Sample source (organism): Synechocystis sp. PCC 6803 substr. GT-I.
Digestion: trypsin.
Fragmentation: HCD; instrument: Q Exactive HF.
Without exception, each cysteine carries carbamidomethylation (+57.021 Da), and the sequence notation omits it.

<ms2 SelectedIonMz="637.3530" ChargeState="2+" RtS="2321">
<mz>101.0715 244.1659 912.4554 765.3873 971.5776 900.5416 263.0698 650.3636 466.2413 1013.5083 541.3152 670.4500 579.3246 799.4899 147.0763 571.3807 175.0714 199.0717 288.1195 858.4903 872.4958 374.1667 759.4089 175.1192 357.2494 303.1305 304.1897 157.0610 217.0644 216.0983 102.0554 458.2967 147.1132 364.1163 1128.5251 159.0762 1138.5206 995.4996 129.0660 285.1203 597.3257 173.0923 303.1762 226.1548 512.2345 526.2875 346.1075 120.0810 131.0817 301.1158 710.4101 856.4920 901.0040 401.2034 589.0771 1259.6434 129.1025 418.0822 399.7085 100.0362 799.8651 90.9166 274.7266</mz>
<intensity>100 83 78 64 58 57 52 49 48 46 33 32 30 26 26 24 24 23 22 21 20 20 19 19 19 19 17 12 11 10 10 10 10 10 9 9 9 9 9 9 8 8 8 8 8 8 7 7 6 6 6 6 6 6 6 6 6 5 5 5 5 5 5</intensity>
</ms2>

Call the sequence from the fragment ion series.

The precursor sits at m/z 637.3530 with charge 2+, so the neutral mass is 1272.691 Da.

The y ions, taken from the C-terminus, build up from water plus a proton (19.018):
y1 147.1132: +128.0954 = K
y2 244.1659: +97.0527 = P
y3 357.2494: +113.0835 = L/I
y4 458.2967: +101.0473 = T
y5 571.3807: +113.0840 = L/I
y6 670.4500: +99.0693 = V
y7 799.4899: +129.0399 = E
y8 900.5416: +101.0517 = T
y9 971.5776: +71.0360 = A
From the last y ion to the whole peptide (MH+): 302.12 = a gap that this step does not resolve

The b-ion series, read from the N-terminus, with a start of 1.007 (one proton):
b2 175.0714: +174.0641 = a gap consistent with S + S
b3 303.1305: +128.0591 = Q
b4 374.1667: +71.0362 = A

That gives {174.0641}QATEVLTLPK; these steps do not settle the rest. I and L are not distinguished.

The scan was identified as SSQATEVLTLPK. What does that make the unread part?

SS accounts for the 174.0641 gap (calc. 174.064).
The peptide's calculated mass is 1272.693 Da.

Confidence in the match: 0.99
Explained peaks: 101.0715 [Q immonium], 244.1659 [y2], 971.5776 [y9], 900.5416 [y8], 1013.5083 [b10-NH3], 541.3152 [y10-H2O(2+)], 670.4500 [y6], 799.4899 [y7], 147.0763 [a2], 571.3807 [y5], 175.0714 [b2], 374.1667 [b4], 357.2494 [y3], 303.1305 [b3], 157.0610 [b2-H2O], 102.0554 [E immonium], 458.2967 [y4], 147.1132 [y1], 285.1203 [b3-H2O], 226.1548 [y2-H2O], 401.2034 [internal ATEV], 129.1025 [y1-H2O]
Apparently also in the isolation window: M[+15.9949]DTFDAIYQR (2+), giving 175.1192 [y1], 263.0698 [b2], 303.1762 [y2], 364.1163 [b3], 466.2413 [y3], 579.3246 [y4], 650.3636 [y5], 765.3873 [y6], 912.4554 [y7], 1128.5251 [y9]